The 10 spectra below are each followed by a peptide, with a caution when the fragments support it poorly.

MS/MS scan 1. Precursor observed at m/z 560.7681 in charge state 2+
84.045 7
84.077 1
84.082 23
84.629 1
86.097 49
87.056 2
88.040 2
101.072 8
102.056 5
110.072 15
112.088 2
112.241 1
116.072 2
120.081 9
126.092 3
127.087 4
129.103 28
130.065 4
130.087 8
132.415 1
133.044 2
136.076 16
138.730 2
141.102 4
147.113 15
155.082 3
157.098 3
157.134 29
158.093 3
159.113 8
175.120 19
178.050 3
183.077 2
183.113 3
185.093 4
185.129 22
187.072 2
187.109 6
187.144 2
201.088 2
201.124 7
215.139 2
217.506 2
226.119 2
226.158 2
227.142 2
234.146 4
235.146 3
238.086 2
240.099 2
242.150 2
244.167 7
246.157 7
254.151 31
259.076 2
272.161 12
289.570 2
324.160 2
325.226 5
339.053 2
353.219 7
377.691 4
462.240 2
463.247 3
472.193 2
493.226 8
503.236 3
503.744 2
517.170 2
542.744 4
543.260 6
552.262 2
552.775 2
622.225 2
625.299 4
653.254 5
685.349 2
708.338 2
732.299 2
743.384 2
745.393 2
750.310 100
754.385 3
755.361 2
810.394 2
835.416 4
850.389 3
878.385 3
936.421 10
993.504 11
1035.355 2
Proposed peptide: ALSVPC[Carbamidomethyl]SD[Carbamidomethyl]SK
Certainty: 0.75
Other possibilities: anything else, 0.25
Assigned peaks:
84.082 → Imm-K-NH3
86.097 → Imm-L/I
129.103 → y(1)-H2O
130.087 → y(1)-NH3
133.044 → Imm-C(cam)
147.113 → y(1)
157.134 → a(2)
159.113 → internal-SV-CO
183.113 → internal-LS-H2O
185.129 → b(2)
187.109 → internal-SV
201.124 → internal-LS
234.146 → y(2)
244.167 → a(3)
254.151 → b(3)-H2O
272.161 → b(3)
353.219 → b(4)-H2O
493.226 → y(4)
517.170 → internal-PC[Carbamidomethyl]SD[Carbamidomethyl]
552.262 → prec-NH3^2+
653.254 → y(5)
732.299 → y(6)-H2O
750.310 → y(6)
936.421 → y(8)

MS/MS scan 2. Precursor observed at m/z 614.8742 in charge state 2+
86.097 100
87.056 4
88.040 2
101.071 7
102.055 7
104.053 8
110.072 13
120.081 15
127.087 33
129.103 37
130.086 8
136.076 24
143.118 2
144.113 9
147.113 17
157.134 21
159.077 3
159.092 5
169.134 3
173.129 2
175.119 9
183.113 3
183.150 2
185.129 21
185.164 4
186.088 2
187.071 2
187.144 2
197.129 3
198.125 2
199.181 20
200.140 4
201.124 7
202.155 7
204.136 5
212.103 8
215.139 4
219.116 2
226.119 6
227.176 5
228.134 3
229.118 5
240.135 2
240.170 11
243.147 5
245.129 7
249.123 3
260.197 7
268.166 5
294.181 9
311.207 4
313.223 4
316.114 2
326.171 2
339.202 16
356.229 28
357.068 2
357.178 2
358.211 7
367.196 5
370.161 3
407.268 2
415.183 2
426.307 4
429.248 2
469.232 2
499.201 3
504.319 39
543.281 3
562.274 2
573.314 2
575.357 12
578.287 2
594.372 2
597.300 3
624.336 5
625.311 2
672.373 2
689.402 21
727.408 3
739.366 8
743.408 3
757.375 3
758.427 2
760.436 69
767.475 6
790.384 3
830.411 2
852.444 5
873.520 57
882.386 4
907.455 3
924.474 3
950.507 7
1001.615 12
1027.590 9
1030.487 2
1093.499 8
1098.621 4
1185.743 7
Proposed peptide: LAK[Carbamyl]LANAPFIK
Certainty: 0.90
Molecular formula: C58H97N15O14
Protein's organism: Enterobacter cloacae
Order not fixed by the main ion series: L1-A2
Assigned peaks:
86.097 → Imm-L/I
87.056 → Imm-N
120.081 → Imm-F
129.103 → y(1)-H2O
130.086 → y(1)-NH3
147.113 → y(1)
157.134 → a(2)
185.129 → b(2)
186.088 → internal-AN
243.147 → internal-AK[Carbamyl]
245.129 → internal-PF
260.197 → y(2)
339.202 → b(3)-NH3
356.229 → b(3)
358.211 → internal-PFI
407.268 → y(3)
429.248 → internal-APFI
504.319 → y(4)
575.357 → y(5)
672.373 → y(6)-NH3
689.402 → y(6)
743.408 → y(7)-NH3
760.436 → y(7)
873.520 → y(8)
1027.590 → y(9)-NH3

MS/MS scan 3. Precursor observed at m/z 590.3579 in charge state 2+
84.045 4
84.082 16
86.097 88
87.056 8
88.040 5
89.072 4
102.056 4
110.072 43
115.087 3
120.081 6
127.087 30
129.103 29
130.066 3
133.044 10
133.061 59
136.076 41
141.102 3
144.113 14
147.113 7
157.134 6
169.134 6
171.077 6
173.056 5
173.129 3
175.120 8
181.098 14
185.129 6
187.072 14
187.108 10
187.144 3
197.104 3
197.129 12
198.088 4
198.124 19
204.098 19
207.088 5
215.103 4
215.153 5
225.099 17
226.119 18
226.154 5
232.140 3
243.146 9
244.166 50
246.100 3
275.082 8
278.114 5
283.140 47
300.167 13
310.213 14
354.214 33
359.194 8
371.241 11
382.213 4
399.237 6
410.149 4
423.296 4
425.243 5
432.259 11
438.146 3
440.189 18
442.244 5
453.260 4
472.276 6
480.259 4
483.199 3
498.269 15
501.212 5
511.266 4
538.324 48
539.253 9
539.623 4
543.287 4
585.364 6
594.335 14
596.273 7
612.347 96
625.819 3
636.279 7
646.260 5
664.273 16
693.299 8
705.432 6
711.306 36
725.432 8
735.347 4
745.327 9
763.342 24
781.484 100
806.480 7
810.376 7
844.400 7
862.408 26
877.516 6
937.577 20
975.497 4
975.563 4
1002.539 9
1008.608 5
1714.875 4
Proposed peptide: K[Carbamyl]AGVPVLIDPK
Certainty: 0.90
Molecular formula: C54H94N14O15
Protein's organism: Enterobacter cloacae
Order not fixed by the main ion series: P5-V6
Assigned peaks:
84.082 → Imm-K-NH3
86.097 → Imm-L/I
88.040 → Imm-D
129.103 → y(1)-H2O
144.113 → a(1)
147.113 → y(1)
215.153 → a(2)
226.119 → b(2)-NH3
226.154 → y(2)-H2O
243.146 → b(2)
244.166 → y(2)
283.140 → b(3)-NH3
300.167 → b(3)
310.213 → internal-PVL
359.194 → y(3)
371.241 → a(4)
382.213 → b(4)-NH3
399.237 → b(4)
423.296 → internal-PVLI
472.276 → y(4)
538.324 → internal-PVLID
585.364 → y(5)
781.484 → y(7)
937.577 → y(9)
1008.608 → y(10)

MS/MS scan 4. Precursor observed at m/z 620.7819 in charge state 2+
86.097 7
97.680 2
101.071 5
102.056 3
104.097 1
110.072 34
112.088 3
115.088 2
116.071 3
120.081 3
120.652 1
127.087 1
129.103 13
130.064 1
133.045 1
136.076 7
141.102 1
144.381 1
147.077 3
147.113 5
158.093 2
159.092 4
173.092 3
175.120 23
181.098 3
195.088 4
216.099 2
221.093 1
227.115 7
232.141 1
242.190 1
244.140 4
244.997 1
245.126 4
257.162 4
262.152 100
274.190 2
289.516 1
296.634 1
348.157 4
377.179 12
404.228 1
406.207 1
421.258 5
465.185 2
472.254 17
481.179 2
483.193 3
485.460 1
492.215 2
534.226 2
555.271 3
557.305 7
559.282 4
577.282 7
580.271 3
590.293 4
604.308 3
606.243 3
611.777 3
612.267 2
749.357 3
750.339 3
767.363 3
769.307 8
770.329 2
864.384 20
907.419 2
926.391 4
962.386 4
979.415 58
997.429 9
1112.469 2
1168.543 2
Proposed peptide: SRLDYNN[Deamidated]DSR
Certainty: 0.98
Molecular formula: C49H77N17O21
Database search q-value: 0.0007
Order not fixed by the main ion series: S1-R2, L3-D4
Assigned peaks:
86.097 → Imm-L/I
112.088 → Imm-R-NH3
136.076 → Imm-Y
158.093 → y(1)-NH3
175.120 → y(1)
227.115 → b(2)-NH3
244.140 → b(2)
245.126 → y(2)-NH3
262.152 → y(2)
377.179 → y(3)
472.254 → b(4)
606.243 → y(5)
611.777 → prec-H2O^2+
612.267 → prec-NH3^2+
749.357 → b(6)
769.307 → y(6)
864.384 → b(7)
962.386 → b(8)-NH3
979.415 → b(8)
997.429 → y(8)

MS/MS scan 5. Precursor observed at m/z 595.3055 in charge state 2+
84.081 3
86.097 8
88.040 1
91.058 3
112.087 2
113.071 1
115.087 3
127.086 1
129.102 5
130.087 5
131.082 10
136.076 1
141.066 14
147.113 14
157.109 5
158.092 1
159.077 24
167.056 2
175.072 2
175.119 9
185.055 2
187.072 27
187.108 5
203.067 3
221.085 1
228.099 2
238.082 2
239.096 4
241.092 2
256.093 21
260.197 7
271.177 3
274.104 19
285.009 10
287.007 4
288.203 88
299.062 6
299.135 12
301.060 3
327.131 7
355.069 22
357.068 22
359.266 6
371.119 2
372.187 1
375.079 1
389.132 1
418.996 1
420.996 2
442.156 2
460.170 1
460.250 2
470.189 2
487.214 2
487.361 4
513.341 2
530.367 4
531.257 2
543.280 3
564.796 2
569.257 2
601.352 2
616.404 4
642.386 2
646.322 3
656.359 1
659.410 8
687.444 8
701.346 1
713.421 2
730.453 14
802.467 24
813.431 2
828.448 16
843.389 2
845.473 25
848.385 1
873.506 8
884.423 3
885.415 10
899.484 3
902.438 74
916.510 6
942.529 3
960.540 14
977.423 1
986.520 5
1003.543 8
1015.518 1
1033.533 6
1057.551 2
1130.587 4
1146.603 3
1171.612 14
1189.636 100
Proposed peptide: ADSADAEK[Carbamyl]VIK
Certainty: 0.90
Molecular formula: C49H84N14O20
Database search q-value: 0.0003
Order not fixed by the main ion series: A1-D2
Assigned peaks:
84.081 → Imm-K-NH3
86.097 → Imm-L/I
88.040 → Imm-D
129.102 → y(1)-H2O
130.087 → y(1)-NH3
147.113 → y(1)
159.077 → a(2)
187.072 → b(2)
256.093 → b(3)-H2O
260.197 → y(2)
274.104 → b(3)
327.131 → b(4)-H2O
359.266 → y(3)
372.187 → internal-AEK[Carbamyl]
389.132 → internal-DSAD
442.156 → b(5)-H2O
460.170 → b(5)
487.214 → internal-DAEK[Carbamyl]
513.341 → y(4)-NH3
530.367 → y(4)
642.386 → y(5)-NH3
659.410 → y(5)
713.421 → y(6)-NH3
730.453 → y(6)
828.448 → y(7)-NH3
845.473 → y(7)
899.484 → y(8)-NH3
916.510 → y(8)
986.520 → y(9)-NH3
1003.543 → y(9)

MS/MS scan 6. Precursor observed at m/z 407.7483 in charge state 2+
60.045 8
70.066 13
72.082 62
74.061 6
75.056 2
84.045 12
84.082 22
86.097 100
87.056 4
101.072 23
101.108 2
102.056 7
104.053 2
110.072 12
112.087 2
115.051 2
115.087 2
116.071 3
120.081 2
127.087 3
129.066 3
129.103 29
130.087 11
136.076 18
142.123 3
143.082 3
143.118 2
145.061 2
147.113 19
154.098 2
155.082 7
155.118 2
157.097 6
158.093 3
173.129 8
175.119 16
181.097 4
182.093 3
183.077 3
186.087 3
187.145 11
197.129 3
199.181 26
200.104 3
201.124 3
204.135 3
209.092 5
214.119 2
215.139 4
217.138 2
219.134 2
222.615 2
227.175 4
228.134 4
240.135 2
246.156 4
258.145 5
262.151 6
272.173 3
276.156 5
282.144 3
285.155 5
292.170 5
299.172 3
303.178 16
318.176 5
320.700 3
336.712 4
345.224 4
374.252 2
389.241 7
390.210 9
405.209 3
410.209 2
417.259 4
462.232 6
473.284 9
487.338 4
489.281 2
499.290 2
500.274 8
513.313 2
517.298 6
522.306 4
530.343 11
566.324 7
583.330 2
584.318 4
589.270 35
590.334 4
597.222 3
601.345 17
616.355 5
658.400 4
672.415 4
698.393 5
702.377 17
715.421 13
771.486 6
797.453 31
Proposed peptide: VGQLK[Carbamyl]AR
Certainty: 0.75
Other possibilities: anything else, 0.25
Assigned peaks:
72.082 → Imm-V
84.045 → Imm-Q-NH3
86.097 → Imm-L/I
101.072 → Imm-Q
112.087 → Imm-R-NH3
129.103 → a(2)
157.097 → b(2)
158.093 → y(1)-NH3
175.119 → y(1)
246.156 → y(2)
285.155 → b(3)
299.172 → internal-GQL
417.259 → y(3)
513.313 → y(4)-NH3
530.343 → y(4)
658.400 → y(5)
698.393 → y(6)-NH3
715.421 → y(6)

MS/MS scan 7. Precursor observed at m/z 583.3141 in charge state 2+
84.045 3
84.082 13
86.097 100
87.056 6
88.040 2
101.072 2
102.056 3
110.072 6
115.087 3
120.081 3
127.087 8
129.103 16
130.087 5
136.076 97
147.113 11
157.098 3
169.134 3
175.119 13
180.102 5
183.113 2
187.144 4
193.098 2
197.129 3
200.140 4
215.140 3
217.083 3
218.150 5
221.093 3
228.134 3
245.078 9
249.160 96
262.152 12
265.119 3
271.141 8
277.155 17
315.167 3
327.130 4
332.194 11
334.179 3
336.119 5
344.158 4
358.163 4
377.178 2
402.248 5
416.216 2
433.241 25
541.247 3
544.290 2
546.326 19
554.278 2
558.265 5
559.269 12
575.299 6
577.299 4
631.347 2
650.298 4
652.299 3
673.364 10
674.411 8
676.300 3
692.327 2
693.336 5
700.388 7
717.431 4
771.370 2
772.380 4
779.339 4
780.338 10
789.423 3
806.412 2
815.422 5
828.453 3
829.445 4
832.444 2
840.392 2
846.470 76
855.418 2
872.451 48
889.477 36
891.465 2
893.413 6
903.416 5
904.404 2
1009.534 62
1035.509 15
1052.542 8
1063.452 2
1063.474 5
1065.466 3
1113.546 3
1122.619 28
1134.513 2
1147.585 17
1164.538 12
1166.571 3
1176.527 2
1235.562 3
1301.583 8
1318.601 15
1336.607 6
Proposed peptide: LYGDK[Carbamyl]LTNAK
Certainty: 0.90
Molecular formula: C51H84N14O17
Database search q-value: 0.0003
Order not fixed by the main ion series: none
Assigned peaks:
84.082 → Imm-K-NH3
86.097 → Imm-L/I
87.056 → Imm-N
88.040 → Imm-D
129.103 → y(1)-H2O
130.087 → y(1)-NH3
136.076 → Imm-Y
147.113 → y(1)
187.144 → internal-LT-CO
193.098 → internal-YG-CO
197.129 → internal-LT-H2O
200.140 → y(2)-H2O
215.140 → internal-LT
218.150 → y(2)
221.093 → internal-YG
249.160 → a(2)
277.155 → b(2)
315.167 → y(3)-NH3
332.194 → y(3)
334.179 → b(3)
336.119 → internal-YGD
344.158 → internal-GDK[Carbamyl]
416.216 → y(4)-NH3
433.241 → y(4)
546.326 → y(5)
717.431 → y(6)
815.422 → y(7)-NH3
872.451 → y(8)-NH3
889.477 → y(8)
1035.509 → y(9)-NH3
1052.542 → y(9)

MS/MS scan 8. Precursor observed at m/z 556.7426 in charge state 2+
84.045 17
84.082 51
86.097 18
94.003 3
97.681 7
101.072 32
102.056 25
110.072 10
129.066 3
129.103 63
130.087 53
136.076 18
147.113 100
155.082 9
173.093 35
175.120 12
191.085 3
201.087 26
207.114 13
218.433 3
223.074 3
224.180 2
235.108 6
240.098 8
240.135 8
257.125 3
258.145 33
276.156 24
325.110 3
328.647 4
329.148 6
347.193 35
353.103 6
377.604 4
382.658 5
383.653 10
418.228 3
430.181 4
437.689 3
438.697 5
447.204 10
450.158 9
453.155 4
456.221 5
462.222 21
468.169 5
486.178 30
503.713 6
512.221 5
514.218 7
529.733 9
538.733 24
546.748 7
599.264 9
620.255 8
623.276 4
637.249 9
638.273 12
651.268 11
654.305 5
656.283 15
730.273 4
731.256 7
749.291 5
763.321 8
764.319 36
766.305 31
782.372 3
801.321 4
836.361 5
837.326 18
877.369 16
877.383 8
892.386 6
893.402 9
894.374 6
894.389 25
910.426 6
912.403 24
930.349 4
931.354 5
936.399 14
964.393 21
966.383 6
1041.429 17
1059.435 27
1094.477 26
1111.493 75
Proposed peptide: AEQQGIDAEK with an aluminium ion in place of three protons (+23.958 Da); the site is not settled
Certainty: 0.90
Assigned peaks:
84.045 → Imm-E-H2O
84.082 → Imm-K-NH3
86.097 → Imm-L/I
101.072 → Imm-Q
102.056 → Imm-E
129.103 → y(1)-H2O
130.087 → y(1)-NH3
147.113 → y(1)
173.093 → a(2)
201.087 → b(2)
257.125 → internal-QQ
258.145 → y(2)-H2O
276.156 → y(2)
328.647 → y(6)^2+
329.148 → b(3)
347.193 → y(3)
453.155 → internal-ID[Cation:Al]AE
468.169 → y(4)-H2O
486.178 → y(4)
512.221 → y(9)-H2O^2+
514.218 → b(5)
599.264 → y(5)
638.273 → y(6)-H2O
656.283 → y(6)
766.305 → b(7)
837.326 → b(8)
894.389 → y(8)-H2O
912.403 → y(8)
966.383 → b(9)
1041.429 → y(9)

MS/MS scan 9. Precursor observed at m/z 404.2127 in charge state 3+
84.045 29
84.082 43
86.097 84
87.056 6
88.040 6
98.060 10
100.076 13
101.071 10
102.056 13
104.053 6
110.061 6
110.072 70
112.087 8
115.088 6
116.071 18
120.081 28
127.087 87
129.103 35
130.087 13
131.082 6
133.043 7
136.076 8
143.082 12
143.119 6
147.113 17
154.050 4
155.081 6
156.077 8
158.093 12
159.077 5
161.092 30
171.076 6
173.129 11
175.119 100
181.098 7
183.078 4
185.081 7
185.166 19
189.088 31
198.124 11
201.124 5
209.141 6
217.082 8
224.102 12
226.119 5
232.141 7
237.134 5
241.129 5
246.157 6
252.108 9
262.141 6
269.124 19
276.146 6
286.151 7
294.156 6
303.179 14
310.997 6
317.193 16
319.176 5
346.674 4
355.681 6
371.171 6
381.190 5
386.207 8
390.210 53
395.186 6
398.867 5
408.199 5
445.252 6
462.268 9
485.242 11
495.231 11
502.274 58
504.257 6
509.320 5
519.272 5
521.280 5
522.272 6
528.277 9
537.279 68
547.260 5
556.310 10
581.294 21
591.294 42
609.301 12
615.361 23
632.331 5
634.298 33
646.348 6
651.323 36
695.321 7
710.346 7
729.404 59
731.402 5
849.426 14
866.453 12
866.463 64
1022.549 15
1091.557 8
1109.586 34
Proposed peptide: TSGVHNIGQAAR
Certainty: 0.99
Molecular formula: C49H83N19O17
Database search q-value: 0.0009
Order not fixed by the main ion series: G3-V4
Assigned peaks:
84.045 → Imm-Q-NH3
86.097 → Imm-L/I
87.056 → Imm-N
101.071 → Imm-Q
110.072 → Imm-H
112.087 → Imm-R-NH3
158.093 → y(1)-NH3
161.092 → a(2)
171.076 → b(2)-H2O
175.119 → y(1)
189.088 → b(2)
246.157 → y(2)
294.156 → internal-GVH
317.193 → y(3)
346.674 → b(7)-NH3^2+
381.190 → internal-SGVH
408.199 → internal-GVHN
445.252 → y(4)
485.242 → y(5)-NH3
502.274 → y(5)
615.361 → y(6)
729.404 → y(7)
849.426 → y(8)-NH3
866.463 → y(8)
1022.549 → y(10)
1109.586 → y(11)

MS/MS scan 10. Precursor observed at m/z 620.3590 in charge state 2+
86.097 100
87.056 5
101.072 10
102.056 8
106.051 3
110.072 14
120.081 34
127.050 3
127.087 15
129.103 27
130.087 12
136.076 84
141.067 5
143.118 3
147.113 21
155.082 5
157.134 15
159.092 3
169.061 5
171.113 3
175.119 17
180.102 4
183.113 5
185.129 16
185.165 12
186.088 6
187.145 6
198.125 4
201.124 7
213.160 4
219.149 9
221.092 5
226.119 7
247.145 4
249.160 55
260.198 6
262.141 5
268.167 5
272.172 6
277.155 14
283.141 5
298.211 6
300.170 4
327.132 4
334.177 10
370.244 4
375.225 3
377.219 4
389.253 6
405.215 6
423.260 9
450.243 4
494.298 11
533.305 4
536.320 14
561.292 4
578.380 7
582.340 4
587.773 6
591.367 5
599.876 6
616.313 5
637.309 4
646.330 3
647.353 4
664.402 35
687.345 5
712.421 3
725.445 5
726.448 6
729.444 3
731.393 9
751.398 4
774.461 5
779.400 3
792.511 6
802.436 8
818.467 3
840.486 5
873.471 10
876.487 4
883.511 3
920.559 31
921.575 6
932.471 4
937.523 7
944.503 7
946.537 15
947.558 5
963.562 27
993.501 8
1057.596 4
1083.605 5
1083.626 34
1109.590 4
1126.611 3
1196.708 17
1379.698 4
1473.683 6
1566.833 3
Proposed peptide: IYGAK[Carbamyl]GLAYIK
Certainty: 0.90
Molecular formula: C59H94N14O15
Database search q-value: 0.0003
Order not fixed by the main ion series: I1-Y2, G6-L7
Assigned peaks:
86.097 → Imm-L/I
129.103 → y(1)-H2O
130.087 → y(1)-NH3
136.076 → Imm-Y
143.118 → internal-GL-CO
147.113 → y(1)
157.134 → internal-LA-CO
171.113 → internal-GL
185.129 → internal-LA
221.092 → internal-YG
249.160 → a(2)
260.198 → y(2)
277.155 → b(2)
334.177 → b(3)
377.219 → a(4)
405.215 → b(4)
423.260 → y(3)
494.298 → y(4)
616.313 → b(6)-NH3
664.402 → y(6)
946.537 → y(9)-NH3
963.562 → y(9)
1109.590 → y(10)-NH3

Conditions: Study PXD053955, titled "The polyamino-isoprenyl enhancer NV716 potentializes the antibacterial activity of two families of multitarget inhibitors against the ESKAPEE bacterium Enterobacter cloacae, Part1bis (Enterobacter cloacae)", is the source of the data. The sample was sourced from Enterobacter cloacae. Cells treated overnight with probe plus NV716 were bead-lysed, clicked to desthiobiotin-PEG3-azide and enriched on streptavidin. Proteins ran briefly into a NuPAGE gel and were trypsin digested. LC-MS/MS ran on a Q Exactive Plus with HCD, label-free quantification. Proteolytic enzyme: trypsin. Acquisition was done on Q Exactive Plus. Peaks come from MaxQuant's processed lists, in which most multiply charged fragments are given as 1+.